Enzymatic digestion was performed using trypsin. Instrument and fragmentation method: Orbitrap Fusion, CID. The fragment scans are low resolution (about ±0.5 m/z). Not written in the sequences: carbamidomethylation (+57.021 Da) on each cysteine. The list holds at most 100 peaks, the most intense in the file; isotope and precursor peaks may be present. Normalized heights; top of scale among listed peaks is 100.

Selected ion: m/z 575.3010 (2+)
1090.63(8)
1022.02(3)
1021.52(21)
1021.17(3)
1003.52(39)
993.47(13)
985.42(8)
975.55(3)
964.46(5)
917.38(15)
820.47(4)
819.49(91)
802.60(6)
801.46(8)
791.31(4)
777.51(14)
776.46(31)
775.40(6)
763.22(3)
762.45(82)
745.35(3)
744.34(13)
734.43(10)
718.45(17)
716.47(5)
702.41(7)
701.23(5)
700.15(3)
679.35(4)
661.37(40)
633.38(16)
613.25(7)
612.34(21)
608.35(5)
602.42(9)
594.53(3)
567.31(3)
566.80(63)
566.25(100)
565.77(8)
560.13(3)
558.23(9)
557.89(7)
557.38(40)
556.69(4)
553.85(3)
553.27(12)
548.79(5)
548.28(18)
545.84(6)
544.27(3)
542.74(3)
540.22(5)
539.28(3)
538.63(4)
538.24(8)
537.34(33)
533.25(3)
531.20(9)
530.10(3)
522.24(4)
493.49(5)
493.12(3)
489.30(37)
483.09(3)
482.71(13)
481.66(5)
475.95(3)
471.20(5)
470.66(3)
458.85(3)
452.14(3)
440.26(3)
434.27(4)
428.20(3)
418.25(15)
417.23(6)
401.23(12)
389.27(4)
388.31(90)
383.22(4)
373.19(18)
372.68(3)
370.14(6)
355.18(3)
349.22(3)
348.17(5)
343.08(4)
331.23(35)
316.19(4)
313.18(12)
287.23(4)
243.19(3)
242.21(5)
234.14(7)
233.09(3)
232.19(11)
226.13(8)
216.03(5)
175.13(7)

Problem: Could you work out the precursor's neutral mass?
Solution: (m/z − 1.00728) × 2 = 1148.587 Da.

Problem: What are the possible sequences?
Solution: RGGYNLTGPSK [high]

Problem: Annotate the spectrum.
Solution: 234.14 is y2, 313.18 is y3-18, 331.23 is y3, 388.31 is y4, 389.27 is y4+i, 417.23 is b4-17, 434.27 is b4, 489.30 is y5, 531.20 is b5-17, 548.28 is b5, 566.25 is precursor-18^2, 602.42 is y6, 633.38 is a6, 661.37 is b6, 716.47 is y7, 734.43 is a7, 744.34 is b7-18, 762.45 is b7, 801.46 is b8-18, 819.49 is b8, 820.47 is b8+i, 985.42 is b10-18, 993.47 is y10, 1003.52 is b10

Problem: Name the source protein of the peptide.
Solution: Coronin (AB1Y20_001373, A0AB34KBU8), residues 95 to 105.

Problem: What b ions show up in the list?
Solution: b4, b5, b6, b7, b8 and b10.

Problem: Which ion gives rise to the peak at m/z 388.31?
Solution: m/z 388.31 is assigned as y4, that is, the last 4 residues (GPSK), charge 1+.

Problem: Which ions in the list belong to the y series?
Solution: y2, y3, y4, y5, y6, y7 and y10.